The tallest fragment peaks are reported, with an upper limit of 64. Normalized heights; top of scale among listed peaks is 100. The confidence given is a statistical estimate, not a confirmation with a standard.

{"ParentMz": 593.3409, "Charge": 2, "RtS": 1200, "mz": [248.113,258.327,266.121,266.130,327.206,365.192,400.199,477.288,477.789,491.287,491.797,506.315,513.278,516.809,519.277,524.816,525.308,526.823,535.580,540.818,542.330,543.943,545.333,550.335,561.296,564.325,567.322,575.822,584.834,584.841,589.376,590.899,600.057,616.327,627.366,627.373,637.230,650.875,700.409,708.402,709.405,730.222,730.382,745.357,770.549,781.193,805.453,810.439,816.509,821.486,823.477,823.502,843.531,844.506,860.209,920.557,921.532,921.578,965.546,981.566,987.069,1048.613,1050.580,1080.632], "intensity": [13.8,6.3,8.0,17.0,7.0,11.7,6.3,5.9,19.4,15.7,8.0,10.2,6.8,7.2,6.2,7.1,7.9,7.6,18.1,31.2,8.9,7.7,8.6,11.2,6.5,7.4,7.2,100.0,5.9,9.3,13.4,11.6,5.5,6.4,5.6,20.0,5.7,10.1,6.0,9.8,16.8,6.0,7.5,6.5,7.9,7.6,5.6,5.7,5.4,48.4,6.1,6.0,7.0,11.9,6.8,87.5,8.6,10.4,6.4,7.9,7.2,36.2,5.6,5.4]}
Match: HQVLYRALVS
Reliability: 0.99
Other contenders: n/a
Formula: C54H88N16O14; Monoisotopic mass: 1184.6666 Da; Share of listed intensity explained: 36%; Backbone bonds with an ion: 7 of 9; Species: Mus musculus; Measured neutral mass: 1184.667 Da
Annotated peaks: 545.333: y5; 708.402: y6; 821.486: y7; 920.557: y8; 1048.613: y9; 524.816: y9++; 266.121: b2; 365.192: b3; 981.566: b8; 491.287: b8++; 1080.632: b9; 540.818: b9++; 248.113: b2-H2O; 584.834: prec-NH3++

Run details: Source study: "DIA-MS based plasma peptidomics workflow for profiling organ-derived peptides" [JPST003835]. Sample: Mus musculus. Conditions of this sample: material: liver; extract: endogenous peptide extract. No protease was used to prepare these peptides. The experiment used timsTOF HT as its mass spectrometer.